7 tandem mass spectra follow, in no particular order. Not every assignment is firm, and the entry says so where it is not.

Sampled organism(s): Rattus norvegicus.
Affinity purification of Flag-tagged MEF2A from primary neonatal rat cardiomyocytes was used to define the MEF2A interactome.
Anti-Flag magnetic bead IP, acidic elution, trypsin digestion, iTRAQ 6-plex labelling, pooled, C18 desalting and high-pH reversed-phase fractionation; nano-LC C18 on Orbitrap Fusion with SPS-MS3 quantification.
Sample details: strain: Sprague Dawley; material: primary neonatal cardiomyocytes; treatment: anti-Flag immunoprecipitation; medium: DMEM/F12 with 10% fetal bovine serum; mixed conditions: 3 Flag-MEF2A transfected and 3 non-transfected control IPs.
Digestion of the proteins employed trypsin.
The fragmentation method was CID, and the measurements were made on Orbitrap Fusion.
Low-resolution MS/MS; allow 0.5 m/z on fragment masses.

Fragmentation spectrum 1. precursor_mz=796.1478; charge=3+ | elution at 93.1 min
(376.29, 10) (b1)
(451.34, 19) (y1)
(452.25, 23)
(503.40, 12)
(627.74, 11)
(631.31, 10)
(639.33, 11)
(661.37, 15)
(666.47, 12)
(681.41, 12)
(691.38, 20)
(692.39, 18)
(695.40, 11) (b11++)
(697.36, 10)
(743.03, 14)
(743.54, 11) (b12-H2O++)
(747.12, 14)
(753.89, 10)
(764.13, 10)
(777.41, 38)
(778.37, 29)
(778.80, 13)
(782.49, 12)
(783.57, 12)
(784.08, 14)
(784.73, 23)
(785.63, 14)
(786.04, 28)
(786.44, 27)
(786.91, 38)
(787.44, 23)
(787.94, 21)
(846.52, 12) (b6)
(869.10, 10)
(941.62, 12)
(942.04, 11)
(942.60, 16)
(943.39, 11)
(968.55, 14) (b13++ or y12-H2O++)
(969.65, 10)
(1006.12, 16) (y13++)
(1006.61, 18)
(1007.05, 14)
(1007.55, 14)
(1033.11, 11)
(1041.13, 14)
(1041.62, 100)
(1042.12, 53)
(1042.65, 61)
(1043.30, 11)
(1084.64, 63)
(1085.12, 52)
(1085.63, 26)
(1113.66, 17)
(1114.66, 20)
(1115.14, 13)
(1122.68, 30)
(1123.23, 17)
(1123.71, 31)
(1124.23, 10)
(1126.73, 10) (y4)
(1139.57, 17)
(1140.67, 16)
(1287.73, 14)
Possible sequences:
* (+304.21)-AGVNTVTTLVENK(+304.21)K(+304.21), about even

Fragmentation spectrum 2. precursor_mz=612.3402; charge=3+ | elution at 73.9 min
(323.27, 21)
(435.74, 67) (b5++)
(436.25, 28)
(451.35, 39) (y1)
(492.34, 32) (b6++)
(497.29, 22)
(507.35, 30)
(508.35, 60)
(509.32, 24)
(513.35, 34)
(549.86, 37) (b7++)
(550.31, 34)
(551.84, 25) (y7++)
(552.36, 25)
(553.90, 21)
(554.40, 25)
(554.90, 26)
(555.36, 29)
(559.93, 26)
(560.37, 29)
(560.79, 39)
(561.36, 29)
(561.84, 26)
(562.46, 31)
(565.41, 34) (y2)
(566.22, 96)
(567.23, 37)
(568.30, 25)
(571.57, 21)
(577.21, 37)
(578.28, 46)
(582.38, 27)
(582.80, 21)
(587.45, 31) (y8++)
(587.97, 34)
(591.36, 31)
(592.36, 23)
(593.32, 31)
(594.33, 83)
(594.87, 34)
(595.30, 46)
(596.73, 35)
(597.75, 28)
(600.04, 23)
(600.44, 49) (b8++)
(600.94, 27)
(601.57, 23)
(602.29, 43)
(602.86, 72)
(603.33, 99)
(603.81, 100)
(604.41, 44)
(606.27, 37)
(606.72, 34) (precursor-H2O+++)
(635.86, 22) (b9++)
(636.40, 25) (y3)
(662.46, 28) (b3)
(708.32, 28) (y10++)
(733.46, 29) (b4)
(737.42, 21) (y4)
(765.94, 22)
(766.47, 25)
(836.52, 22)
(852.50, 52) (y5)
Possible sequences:
* (+304.21)-DLEAHIDTANK(+304.21), almost certain

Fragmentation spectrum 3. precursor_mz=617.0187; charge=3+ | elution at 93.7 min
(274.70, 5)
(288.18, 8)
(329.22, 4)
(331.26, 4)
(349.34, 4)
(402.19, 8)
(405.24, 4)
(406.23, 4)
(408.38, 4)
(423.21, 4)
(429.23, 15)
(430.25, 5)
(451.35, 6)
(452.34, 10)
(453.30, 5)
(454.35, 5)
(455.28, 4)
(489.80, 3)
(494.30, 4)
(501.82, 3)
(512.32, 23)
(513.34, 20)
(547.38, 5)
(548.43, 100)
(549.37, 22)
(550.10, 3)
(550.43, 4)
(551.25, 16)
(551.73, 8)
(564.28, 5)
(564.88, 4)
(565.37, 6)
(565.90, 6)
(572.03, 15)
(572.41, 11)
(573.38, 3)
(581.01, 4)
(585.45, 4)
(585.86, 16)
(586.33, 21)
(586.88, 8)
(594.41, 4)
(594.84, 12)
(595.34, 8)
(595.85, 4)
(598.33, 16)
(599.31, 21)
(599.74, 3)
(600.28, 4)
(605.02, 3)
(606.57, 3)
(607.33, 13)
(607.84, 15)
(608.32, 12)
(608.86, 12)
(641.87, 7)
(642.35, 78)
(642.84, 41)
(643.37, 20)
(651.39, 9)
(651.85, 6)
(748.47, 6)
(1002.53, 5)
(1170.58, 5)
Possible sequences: not identified

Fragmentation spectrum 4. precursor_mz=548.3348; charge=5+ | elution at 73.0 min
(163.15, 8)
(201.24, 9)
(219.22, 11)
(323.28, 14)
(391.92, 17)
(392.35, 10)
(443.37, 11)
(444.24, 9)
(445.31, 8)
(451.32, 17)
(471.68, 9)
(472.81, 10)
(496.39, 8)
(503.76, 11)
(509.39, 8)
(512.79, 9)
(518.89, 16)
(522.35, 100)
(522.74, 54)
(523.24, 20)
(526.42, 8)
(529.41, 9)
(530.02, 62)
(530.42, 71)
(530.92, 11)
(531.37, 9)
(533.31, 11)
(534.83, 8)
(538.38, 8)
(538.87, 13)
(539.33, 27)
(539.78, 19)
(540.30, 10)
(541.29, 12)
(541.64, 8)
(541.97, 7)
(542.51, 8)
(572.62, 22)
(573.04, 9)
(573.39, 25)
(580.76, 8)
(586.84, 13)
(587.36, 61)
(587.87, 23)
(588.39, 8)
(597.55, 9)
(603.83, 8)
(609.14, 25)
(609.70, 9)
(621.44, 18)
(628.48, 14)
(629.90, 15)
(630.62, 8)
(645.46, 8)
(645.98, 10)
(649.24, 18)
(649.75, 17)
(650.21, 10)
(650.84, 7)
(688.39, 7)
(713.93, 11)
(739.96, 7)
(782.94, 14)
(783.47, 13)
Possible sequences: none found

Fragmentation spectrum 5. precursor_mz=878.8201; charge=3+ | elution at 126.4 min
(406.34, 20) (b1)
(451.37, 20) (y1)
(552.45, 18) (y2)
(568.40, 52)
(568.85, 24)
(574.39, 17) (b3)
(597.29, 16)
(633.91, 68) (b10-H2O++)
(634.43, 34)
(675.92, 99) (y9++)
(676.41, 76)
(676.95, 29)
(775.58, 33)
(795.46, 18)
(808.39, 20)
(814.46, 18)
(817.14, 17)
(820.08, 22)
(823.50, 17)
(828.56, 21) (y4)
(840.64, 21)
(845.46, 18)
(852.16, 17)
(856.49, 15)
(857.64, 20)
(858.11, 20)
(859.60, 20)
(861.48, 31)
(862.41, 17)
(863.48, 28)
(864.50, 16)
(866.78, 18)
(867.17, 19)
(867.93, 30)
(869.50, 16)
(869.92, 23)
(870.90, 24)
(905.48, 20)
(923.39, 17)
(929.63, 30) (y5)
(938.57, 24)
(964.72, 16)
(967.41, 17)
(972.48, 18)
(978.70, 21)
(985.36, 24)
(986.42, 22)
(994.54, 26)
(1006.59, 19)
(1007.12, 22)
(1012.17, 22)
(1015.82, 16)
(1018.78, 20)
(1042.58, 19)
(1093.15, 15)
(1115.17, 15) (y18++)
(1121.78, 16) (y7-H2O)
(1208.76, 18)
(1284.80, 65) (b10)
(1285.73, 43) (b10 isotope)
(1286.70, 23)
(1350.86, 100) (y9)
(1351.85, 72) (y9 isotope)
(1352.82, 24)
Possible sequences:
* (+304.21)-TPAPSPQTSIPNPITYLTK(+304.21), highly likely

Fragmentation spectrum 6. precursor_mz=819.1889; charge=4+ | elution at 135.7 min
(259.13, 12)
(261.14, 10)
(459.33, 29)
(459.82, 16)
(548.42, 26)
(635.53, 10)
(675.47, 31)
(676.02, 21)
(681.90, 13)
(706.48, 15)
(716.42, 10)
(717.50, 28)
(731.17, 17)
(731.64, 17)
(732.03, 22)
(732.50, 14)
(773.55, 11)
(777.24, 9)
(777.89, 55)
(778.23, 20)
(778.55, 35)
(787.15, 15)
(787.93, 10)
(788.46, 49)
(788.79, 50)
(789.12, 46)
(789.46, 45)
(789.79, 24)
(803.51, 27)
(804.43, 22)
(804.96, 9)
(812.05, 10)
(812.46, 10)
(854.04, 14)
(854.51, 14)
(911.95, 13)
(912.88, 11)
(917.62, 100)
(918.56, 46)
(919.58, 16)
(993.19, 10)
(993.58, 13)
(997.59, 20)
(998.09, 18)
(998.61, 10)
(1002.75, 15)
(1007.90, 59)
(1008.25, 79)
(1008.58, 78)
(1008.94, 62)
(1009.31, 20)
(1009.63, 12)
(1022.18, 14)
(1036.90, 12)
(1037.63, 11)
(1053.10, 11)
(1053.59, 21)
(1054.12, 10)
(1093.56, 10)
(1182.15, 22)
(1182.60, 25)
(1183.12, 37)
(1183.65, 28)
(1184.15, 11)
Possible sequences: no confident match

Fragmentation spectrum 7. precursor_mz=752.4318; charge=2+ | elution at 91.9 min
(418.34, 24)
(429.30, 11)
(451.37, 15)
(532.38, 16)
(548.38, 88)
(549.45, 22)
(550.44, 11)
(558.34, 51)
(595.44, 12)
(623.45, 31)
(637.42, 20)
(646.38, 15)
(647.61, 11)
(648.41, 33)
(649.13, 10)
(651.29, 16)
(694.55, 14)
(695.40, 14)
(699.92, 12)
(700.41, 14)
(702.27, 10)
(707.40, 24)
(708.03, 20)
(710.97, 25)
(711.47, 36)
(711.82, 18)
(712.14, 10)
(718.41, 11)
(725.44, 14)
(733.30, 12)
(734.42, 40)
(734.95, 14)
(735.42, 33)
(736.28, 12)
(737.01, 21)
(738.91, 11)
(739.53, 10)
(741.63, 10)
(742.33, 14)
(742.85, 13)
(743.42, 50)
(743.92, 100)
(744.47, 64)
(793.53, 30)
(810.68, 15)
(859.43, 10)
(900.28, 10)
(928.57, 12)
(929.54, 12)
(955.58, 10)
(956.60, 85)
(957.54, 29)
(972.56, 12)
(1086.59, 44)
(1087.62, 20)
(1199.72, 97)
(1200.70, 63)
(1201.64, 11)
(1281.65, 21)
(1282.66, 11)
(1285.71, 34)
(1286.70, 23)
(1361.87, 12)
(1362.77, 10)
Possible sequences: no reliable match